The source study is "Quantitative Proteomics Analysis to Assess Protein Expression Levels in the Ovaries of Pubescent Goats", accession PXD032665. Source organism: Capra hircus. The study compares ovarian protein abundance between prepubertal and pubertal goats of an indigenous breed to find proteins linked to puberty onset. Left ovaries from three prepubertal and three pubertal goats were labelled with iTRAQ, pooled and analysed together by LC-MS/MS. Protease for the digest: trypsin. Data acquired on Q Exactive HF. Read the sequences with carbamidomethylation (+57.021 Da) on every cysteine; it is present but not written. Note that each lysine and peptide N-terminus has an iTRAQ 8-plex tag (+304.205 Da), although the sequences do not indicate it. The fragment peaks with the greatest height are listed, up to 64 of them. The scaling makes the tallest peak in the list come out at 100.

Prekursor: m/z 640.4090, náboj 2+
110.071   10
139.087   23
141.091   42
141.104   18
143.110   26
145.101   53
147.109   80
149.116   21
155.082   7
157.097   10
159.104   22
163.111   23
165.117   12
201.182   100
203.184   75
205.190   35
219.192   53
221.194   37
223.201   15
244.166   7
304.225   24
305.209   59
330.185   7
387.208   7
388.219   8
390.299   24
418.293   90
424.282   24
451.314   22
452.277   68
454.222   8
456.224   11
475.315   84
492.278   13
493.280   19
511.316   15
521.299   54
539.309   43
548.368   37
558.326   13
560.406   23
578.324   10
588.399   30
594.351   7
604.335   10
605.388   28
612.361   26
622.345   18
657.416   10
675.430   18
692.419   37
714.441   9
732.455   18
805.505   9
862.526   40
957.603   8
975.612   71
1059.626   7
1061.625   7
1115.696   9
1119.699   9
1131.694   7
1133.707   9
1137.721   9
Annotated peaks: 451.314 = y1, 548.368 = y2, 605.388 = y3, 692.419 = y4, 805.505 = y5, 862.526 = y6, 418.293 = b1, 475.315 = b2, 588.399 = b3, 675.430 = b4, 732.455 = b5, 657.416 = b4-H2O, 714.441 = b5-H2O, 390.299 = a1, 560.406 = a3, 305.209 = intact tag
Candidate: IGISGPK (secure, 99%)
Modifications: only the fixed ones
Precursor error: -6.8 ppm
Bond coverage: 6 of 6
Neutral mass: 1278.803 Da